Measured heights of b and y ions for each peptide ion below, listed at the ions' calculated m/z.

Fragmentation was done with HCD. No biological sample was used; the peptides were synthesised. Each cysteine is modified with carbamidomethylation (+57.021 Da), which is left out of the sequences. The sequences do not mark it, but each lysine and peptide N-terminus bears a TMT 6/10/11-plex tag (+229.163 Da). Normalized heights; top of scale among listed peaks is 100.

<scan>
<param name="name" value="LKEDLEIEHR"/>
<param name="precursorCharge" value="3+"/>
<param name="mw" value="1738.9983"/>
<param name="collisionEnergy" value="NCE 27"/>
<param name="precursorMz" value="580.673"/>
<MZ>714.921 472.794 312.178 175.119 796.431 593.858 783.451 650.400 415.281 554.305 699.383 529.337 1428.835 350.760 683.347 343.254 441.220 911.458 1186.708</MZ>
<rel>100 64 59 28 26 24 23 13 7 6 5 4 4 3 3 2 2 2 1</rel>
<ann>"b_8^2" "b_4^2" "y_2" "y_1" "y_6" "b_6^2" "b_9^2" "b_7^2" "b_3^2" "y_4" "y_9^2" "b_5^2" "b_8" "b_2^2" "y_5" "b_1" "y_3" "y_7" "b_6"</ann>
</scan>

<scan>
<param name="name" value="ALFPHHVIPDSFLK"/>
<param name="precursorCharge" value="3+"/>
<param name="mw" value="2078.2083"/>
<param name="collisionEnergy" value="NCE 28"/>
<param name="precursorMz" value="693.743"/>
<MZ>572.845 516.303 935.540 466.769 795.471 1048.624 642.879 723.460 1147.692 376.276 561.360 398.239 678.885 468.274 489.360 524.816 636.428 838.487 414.291 932.530 1031.599 658.413 722.401 759.935 795.935 852.477 1144.683</MZ>
<rel>100 98 85 70 28 22 11 11 9 7 7 6 6 4 4 4 3 3 2 2 2 1 1 1 1 1 1</rel>
<ann>"b_8^2" "b_7^2" "y_6" "b_6^2" "b_5" "y_7" "y_9^2" "y_4" "y_8" "y_1" "b_3" "b_5^2" "b_10^2" "y_6^2" "y_2" "y_7^2" "y_3" "y_5" "b_2" "b_6" "b_7" "b_4" "b_11^2" "y_11^2" "b_12^2" "b_13^2" "b_8"</ann>
</scan>

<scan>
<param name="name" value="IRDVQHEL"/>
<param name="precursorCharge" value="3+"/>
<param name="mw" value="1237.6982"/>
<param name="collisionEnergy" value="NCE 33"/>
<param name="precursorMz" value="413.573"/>
<MZ>421.258 489.788 841.509 307.695 132.102 554.309 357.229 398.203 614.382 713.451 250.181 343.254</MZ>
<rel>100 73 21 15 13 11 6 3 3 3 2 2</rel>
<ann>"b_5^2" "b_6^2" "b_5" "b_3^2" "y_1" "b_7^2" "b_4^2" "y_3" "b_3" "b_4" "b_2^2" "b_1"</ann>
</scan>

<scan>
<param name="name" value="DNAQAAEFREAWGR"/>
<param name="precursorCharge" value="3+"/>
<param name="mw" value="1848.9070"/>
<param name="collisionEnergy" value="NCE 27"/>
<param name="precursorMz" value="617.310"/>
<MZ>461.238 658.336 929.453 175.119 753.366 838.405 489.257 530.277 681.336 729.373 459.240 716.855 809.894 345.197 800.410 696.344 232.140 418.220 561.278 660.826</MZ>
<rel>100 22 21 20 19 17 12 12 12 12 9 9 9 8 8 6 5 5 2 2</rel>
<ann>"y_7^2" "b_4" "b_7" "y_1" "y_13^2" "b_13^2" "y_4" "b_3" "b_10^2" "b_5" "b_2" "b_11^2" "b_12^2" "b_1" "b_6" "y_12^2" "y_2" "y_3" "y_9^2" "y_11^2"</ann>
</scan>

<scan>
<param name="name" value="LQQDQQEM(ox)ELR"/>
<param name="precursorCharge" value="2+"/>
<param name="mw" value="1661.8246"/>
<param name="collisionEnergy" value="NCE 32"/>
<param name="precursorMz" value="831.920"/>
<MZ>714.398 288.203 343.254 175.119 471.313 1099.558 842.457 599.371 949.441 970.516 417.246 564.281 1320.585 1375.636 1192.526 1064.468 1488.720 693.324 821.382 1246.594</MZ>
<rel>100 68 56 44 36 30 22 20 20 18 9 9 9 8 6 5 4 3 3 3</rel>
<ann>"b_4" "y_2" "b_1" "y_1" "b_2" "b_7" "b_5" "b_3" "y_7" "b_6" "y_3" "y_4" "y_10" "b_9" "y_9" "y_8" "b_10" "y_5" "y_6" "b_8"</ann>
</scan>